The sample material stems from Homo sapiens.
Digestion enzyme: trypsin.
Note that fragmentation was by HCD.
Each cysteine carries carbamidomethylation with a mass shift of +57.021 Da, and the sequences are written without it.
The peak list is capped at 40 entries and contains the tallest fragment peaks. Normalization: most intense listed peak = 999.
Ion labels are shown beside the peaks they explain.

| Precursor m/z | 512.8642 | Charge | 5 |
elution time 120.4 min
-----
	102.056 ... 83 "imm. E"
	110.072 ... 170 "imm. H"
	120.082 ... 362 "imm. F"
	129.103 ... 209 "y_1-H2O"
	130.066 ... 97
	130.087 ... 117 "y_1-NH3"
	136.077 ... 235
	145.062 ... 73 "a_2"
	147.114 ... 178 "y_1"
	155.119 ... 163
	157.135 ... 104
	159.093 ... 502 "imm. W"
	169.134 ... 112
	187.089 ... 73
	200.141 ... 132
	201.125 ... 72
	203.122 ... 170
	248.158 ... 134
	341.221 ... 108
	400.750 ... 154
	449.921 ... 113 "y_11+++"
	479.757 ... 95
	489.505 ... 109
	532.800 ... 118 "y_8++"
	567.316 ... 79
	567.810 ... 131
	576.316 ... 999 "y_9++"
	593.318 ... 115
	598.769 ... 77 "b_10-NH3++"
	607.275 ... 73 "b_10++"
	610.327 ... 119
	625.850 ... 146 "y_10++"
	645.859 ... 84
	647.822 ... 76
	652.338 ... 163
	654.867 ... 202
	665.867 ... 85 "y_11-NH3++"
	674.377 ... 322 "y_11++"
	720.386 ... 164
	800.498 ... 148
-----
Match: DGWNQNHFITPVSTLERDRFK - 90%
Modifications: none; Elemental formula: C114H170N34O34; Bonds covered: 5 of 20; Source protein: Plakophilin-4 (PKP4, Q99569); Species: Homo sapiens; Precursor neutral mass: 2559.285 Da